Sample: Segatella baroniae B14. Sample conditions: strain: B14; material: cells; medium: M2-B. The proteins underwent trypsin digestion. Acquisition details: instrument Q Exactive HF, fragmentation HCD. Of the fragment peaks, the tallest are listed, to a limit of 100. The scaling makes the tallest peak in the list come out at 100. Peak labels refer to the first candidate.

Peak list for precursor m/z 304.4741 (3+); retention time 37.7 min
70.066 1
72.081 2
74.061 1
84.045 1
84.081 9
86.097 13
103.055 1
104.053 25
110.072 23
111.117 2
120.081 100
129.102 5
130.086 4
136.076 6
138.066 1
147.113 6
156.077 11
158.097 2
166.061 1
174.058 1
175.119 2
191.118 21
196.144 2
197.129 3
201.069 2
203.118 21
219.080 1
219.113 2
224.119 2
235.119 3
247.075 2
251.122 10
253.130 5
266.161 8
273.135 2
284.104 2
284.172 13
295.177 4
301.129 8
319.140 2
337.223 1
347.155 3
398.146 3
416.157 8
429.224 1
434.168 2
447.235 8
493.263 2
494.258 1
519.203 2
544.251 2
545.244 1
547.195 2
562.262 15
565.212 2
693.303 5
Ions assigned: 147.113 y1 +K | 74.061 y1^2 | 284.172 y2 +H | 447.235 y3 +Y | 224.119 y3^2 | 562.262 y4 +D | 693.303 y5 +M | 347.155 y5^2 | 219.113 b2 +AF | 129.102 y1-H2O | 130.086 y1-NH3 | 266.161 y2-H2O | 429.224 y3-H2O | 544.251 y4-H2O | 191.118 a2 | 219.080 int. MD-CO | 247.075 int. MD | 273.135 int. YH-CO | 301.129 int. YH | 416.157 int. DYH | 547.195 int. MDYH | 84.081 immonium K-NH3 | 104.053 immonium M | 110.072 immonium H | 120.081 immonium F | 136.076 immonium Y
Ranked matches:
1. AFMDYHK, firm, 99%
Modified residues: none
Chemical formula: C42H58N10O11S
Bond coverage: 5 of 6
Source protein: Pectinesterase (PBR_0733, D8DT54)
Neutral mass: 910.400 Da